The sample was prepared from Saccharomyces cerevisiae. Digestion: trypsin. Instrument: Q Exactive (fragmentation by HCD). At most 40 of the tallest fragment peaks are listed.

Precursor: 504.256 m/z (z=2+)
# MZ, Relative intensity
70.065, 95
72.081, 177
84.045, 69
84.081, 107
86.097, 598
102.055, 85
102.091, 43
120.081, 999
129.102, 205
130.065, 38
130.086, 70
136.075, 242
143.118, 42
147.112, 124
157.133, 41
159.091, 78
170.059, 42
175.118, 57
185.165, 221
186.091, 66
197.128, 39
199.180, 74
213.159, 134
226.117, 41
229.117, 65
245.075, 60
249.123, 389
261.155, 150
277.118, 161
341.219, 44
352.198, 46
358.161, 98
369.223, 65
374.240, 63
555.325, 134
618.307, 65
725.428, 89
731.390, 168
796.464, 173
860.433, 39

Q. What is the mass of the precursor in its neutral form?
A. Taking the proton mass 1.00728 off the m/z and then multiplying by 2 gives 1006.497 Da.

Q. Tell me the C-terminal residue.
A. Lysine, K.

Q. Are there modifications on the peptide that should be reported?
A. None.

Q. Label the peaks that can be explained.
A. y_1 147.112; y_2 261.155; y_3 374.240; y_5 618.307; y_6 731.390; y_7 860.433; b_2 277.118; y_1-H2O 129.102; y_1-NH3 130.086; a_2 249.123; int(LD) 229.117; int(DE) 245.075; int(ELD) 358.161; E-H2O immonium 84.045; K-NH3 immonium 84.081; L/I immonium 86.097; E immonium 102.055; F immonium 120.081

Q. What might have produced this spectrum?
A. FELDELNK
Probability correct: 99%

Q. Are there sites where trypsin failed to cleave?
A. Zero.

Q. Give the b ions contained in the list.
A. b2.

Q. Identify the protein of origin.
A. Serine--tRNA ligase, cytoplasmic (SES1, P07284), residues 47 to 54.

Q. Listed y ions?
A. y1, y2, y3, y5, y6 and y7.